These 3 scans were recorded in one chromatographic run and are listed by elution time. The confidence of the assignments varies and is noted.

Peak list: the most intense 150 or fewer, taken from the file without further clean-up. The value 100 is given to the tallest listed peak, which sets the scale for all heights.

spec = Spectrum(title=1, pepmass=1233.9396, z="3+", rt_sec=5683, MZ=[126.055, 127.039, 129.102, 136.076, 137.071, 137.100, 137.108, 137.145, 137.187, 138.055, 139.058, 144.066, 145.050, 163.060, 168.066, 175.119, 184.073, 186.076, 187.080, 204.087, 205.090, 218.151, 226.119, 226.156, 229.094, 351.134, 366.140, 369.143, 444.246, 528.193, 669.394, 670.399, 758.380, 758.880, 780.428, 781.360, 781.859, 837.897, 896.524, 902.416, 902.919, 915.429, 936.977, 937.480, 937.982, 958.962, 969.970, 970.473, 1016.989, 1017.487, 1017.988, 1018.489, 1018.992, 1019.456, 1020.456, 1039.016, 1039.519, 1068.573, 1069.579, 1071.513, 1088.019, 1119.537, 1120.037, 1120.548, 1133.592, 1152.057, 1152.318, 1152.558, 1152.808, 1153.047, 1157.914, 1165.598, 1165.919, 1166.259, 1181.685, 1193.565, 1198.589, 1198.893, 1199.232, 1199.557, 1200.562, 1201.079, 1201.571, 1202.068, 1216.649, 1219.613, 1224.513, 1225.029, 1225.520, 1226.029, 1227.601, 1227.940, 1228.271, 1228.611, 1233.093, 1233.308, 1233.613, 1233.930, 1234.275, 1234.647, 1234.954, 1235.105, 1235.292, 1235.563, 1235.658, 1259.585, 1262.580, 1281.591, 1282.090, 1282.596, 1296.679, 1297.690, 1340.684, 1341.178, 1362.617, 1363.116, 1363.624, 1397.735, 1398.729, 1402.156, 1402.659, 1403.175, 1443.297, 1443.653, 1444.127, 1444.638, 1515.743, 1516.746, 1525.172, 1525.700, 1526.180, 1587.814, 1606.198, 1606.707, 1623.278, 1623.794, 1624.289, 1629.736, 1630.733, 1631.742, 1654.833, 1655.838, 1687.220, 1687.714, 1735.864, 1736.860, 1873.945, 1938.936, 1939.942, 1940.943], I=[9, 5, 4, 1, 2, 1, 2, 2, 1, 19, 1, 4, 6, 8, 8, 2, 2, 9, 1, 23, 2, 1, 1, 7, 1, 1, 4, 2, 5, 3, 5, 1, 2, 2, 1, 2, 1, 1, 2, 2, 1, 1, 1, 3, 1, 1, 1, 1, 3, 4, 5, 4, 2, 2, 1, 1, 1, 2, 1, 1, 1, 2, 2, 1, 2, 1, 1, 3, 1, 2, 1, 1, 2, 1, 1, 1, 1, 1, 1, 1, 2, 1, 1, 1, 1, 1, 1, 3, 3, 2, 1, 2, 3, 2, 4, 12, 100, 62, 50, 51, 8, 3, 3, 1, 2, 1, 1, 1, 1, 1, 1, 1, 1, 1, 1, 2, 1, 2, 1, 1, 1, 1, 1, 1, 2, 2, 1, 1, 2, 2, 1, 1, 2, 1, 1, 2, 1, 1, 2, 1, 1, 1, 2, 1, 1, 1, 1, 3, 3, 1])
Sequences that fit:
1. NNPKPEHSN[Deamidated]GSVNQGIELQEQTDLGDVQPKPEAK with an M+1 precursor (0.90)
Chemical formula: C155H248N46O59 | From protein: V-type proton ATPase subunit a (A0A8R1WN65)
Peak annotations: 1233.61 precursor 3+, 444.25 y4, 669.39 y6, 129.10 y1-H2O, 1228.27 precursor-H2O 3+ M+2, 1227.94 precursor-H2O 3+ M+1, 1068.57 y10, 1019.46 b9, 1228.61 precursor-H2O 3+ M+3, 1397.74 y13, 902.42 b17 2+, 896.52 y8, 781.36 b15 2+, 229.09 b2, 1654.83 y15, 1227.60 precursor-H2O 3+, 1340.68 y25 2+, 1402.66 b26 2+ M+1, 1341.18 y25 2+ M+1, 1398.73 y13 M+1, 670.40 y6 M+1, 1735.86 y32 2+, 1623.28 y30 2+, 902.92 b17 2+ M+1, 1296.68 y12, 780.43 y7-NH3, 1020.46 b9 M+1, 1402.16 b26 2+, 218.15 y2, 1259.59 b23 2+, 1069.58 y10 M+1, 1297.69 y12 M+1, 958.96 b18 2+, 781.86 b15 2+ M+1, 1655.84 y15 M+1, 1262.58 b12, 837.90 b16 2+

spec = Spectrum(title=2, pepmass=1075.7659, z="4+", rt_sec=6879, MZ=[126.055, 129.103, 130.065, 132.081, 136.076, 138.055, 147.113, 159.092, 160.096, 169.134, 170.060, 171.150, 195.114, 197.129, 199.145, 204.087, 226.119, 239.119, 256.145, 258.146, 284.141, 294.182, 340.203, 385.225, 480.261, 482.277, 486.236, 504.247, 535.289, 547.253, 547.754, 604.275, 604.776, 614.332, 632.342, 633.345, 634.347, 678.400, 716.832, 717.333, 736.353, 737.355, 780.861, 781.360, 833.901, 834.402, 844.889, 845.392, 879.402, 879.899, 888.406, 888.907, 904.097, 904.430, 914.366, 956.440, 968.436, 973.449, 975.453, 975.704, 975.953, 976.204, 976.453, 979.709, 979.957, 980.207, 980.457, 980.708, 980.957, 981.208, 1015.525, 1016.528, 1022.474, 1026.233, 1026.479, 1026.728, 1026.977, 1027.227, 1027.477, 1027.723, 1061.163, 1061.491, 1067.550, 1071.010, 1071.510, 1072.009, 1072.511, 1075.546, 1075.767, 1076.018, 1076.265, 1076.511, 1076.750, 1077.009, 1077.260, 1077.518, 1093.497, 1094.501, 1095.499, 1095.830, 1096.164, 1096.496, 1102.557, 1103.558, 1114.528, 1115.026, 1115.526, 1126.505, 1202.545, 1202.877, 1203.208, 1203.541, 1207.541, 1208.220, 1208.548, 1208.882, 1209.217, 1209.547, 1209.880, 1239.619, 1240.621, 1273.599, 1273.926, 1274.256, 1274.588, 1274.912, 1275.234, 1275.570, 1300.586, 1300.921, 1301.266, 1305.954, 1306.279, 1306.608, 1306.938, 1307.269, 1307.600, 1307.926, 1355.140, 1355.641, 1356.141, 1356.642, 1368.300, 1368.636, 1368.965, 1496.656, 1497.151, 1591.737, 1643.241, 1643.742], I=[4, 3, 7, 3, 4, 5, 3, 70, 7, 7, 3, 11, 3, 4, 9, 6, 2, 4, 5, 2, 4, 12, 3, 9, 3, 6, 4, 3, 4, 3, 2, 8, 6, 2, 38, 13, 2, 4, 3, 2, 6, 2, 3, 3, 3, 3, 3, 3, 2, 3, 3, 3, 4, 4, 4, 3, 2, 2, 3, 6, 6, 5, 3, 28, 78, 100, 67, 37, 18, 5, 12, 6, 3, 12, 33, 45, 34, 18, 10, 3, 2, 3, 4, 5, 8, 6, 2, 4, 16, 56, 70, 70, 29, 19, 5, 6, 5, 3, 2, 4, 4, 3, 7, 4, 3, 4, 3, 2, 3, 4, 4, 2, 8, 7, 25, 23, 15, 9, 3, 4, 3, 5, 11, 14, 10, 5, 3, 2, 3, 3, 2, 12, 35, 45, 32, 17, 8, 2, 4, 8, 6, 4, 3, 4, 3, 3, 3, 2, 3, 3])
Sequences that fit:
1. VVWPPVPETN[Deamidated]GYHNPQQQSPVYDNNAQHSPSAQPPYQK (0.30)
2. VVWPPVPETNGYHN[Deamidated]PQQQSPVYDNNAQHSPSAQPPYQK (0.30)
3. VVWPPVPETNGYHNPQQQSPVYDNNAQHSPSAQPPYQK with an M+1 precursor (0.10)
4. VVWPPVPETNGYHNPQQQ[Deamidated]SPVYDNNAQHSPSAQPPYQK (0.05)
5. something else (0.25)
Peak annotations under the best match: 980.21 y35 4+ M+2, 979.96 y35 4+ M+1, 1076.27 precursor 4+ M+2, 159.09 imm(W), 1076.51 precursor 4+ M+3, 980.46 y35 4+ M+3, 1076.02 precursor 4+ M+1, 1026.73 y36 4+ M+2, 632.34 y5, 1026.98 y36 4+ M+3, 1026.48 y36 4+ M+1, 979.71 y35 4+, 1208.55 y32 3+ M+1, 1208.88 y32 3+ M+2, 1075.77 precursor 4+, 1209.22 y32 3+ M+3, 1274.26 y34 3+ M+2, 633.35 y5 M+1, 294.18 int PPV, 1015.53 y9, 1026.23 y36 4+, 1273.93 y34 3+ M+1, 171.15 a2, 1274.59 y34 3+ M+3, 385.23 b3, 199.15 b2, 1355.64 y24 2+ M+1, 1071.51 precursor-NH3 4+, 1208.22 y32 3+, 160.10 imm(W) M+1, 1102.56 y10, 482.28 b4, 1016.53 y9 M+1, 1356.14 y24 2+ M+2, 1273.60 y34 3+, 1071.01 y19 2+, 1103.56 y10 M+1, 1115.03 y20 2+ M+1, 486.24 int QPPY, 535.29 y4, 678.40 b6, 1355.14 y24 2+, 136.08 imm(Y), 1239.62 y11, 1356.64 y24 2+ M+3, 480.26 int VWPP, 129.10 y1-H2O, 1115.53 y20 2+ M+2, 1022.47 y18 2+, 1114.53 y20 2+, 834.40 y15 2+ M+1, 1240.62 y11 M+1, 147.11 y1, 833.90 y15 2+, 634.35 y5 M+2, 258.15 y2-NH3

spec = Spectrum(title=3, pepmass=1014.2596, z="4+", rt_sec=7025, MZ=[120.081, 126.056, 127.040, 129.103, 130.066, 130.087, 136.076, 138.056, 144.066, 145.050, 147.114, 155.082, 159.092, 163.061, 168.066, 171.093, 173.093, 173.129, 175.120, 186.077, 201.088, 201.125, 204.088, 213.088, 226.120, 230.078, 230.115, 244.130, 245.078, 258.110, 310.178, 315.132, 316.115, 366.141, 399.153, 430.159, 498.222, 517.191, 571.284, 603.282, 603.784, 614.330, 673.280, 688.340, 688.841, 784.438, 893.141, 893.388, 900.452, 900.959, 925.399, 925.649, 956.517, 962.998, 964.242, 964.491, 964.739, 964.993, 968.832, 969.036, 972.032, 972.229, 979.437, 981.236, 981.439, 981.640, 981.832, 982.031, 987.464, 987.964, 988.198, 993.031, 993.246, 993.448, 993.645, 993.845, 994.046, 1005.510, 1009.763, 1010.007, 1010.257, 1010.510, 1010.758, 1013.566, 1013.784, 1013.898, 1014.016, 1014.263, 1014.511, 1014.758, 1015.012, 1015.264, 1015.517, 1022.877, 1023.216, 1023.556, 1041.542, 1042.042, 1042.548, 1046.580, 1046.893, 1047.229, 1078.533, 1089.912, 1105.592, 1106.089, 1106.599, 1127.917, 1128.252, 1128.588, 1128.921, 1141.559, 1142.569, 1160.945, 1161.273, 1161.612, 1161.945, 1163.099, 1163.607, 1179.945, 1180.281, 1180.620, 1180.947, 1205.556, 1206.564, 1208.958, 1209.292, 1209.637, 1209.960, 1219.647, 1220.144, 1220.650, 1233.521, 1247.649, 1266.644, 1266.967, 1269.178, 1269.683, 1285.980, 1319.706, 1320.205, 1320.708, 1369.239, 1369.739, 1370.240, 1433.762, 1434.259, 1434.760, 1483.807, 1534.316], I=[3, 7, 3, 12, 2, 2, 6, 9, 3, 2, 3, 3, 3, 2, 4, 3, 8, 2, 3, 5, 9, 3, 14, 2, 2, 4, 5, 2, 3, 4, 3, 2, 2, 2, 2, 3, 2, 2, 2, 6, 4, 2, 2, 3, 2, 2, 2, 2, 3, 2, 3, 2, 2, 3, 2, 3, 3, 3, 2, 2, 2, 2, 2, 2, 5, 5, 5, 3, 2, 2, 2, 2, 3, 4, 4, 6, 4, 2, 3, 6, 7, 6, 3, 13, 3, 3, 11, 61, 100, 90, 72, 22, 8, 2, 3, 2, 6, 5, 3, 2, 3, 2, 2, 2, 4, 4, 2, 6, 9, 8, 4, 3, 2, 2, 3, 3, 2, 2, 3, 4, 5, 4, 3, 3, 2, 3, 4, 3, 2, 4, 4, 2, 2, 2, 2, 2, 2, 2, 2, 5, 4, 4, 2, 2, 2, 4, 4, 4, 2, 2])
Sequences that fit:
1. AENDSGVDEATVEVTVLDKPGKPEGPLEVSDVH[Carbamidomethyl]AEHVK (0.30)
2. AENDSGVDEATVEVTVLDKPGKPEGPLEVSDVHAEH[Carbamidomethyl]VK (0.30)
3. AENDSGVDEATVEVTVLDKPGKPEGPLEVSD[Carbamidomethyl]VHAEHVK (0.05)
4. something else (0.35)
Peak annotations under the best match: 1014.51 precursor 4+ M+1, 1014.76 precursor 4+ M+2, 1015.01 precursor 4+ M+3, 1014.26 precursor 4+, 129.10 y1-H2O, 1128.25 y31 3+ M+1, 201.09 b2, 173.09 a2, 1128.59 y31 3+ M+2, 1010.26 precursor-NH3 4+ M+1, 1010.51 precursor-NH3 4+ M+2, 1010.01 precursor-NH3 4+, 1041.54 y19 2+, 1127.92 y31 3+, 1180.28 y33 3+ M+1, 1042.04 y19 2+ M+1, 1319.71 y24 2+, 1320.21 y24 2+ M+1, 1180.62 y33 3+ M+2, 1434.26 y26 2+ M+1, 1106.09 y20 2+ M+1, 1105.59 y20 2+, 1220.14 y22 2+ M+1, 1433.76 y26 2+, 1219.65 y22 2+, 1128.92 y31 3+ M+3, 1434.76 y26 2+ M+2, 1209.29 y34 3+ M+1, 1179.95 y33 3+, 1320.71 y24 2+ M+2, 430.16 b4, 147.11 y1, 964.49 y17 2+, 1209.64 y34 3+ M+2, 1023.22 y28 3+ M+1, 1010.76 precursor-NH3 4+ M+3, 900.45 y16 2+, 1161.27 y32 3+ M+1, 964.99 y17 2+ M+1, 1009.76 precursor-H2O 4+, 1163.61 y21 2+ M+1, 1161.61 y32 3+ M+2, 1180.95 y33 3+ M+3, 1042.55 y19 2+ M+2, 1208.96 y34 3+, 900.96 y16 2+ M+1, 315.13 b3, 1369.24 y25 2+, 1369.74 y25 2+ M+1, 1220.65 y22 2+ M+2, 1023.56 y28 3+ M+2, 1022.88 y28 3+, 226.12 int SGV-H2O, 1163.10 y21 2+, 1269.68 y23 2+ M+1, 1106.60 y20 2+ M+2, 517.19 b5, 1160.95 y32 3+, 1161.95 y32 3+ M+3, 130.09 y1-NH3, 316.12 int DEA, 244.13 int SGV, 1370.24 y25 2+ M+2, 673.28 b7, 964.24 y36 4+, 1269.18 y23 2+, 1078.53 y9

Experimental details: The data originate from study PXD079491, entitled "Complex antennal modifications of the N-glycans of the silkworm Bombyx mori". The analysed material came from Bombyx mori. The study characterises the N-glycome and N-glycoproteome of the silkworm Bombyx mori larvae and pupae, including virus-susceptible and virus-resistant strains, and finds glucuronylated and phosphorylcholine-modified glycans. The deposited run is a HILIC-enriched tryptic glycopeptide sample used to identify which proteins carry these glycans. Silkworm proteins, HILIC-enriched and trypsin-digested in solution (or gel bands in-gel digested), run on an Ultimate 3000 nano-HPLC with PepMap precolumn and a Q Exactive HF by LC-MS/MS. Recorded for this sample: extract: HILIC glycopeptide enrichment, trypsin in-solution digest. Peptides were produced with trypsin as the protease. Peptides were fragmented with HCD and the spectra were recorded on Q Exactive HF.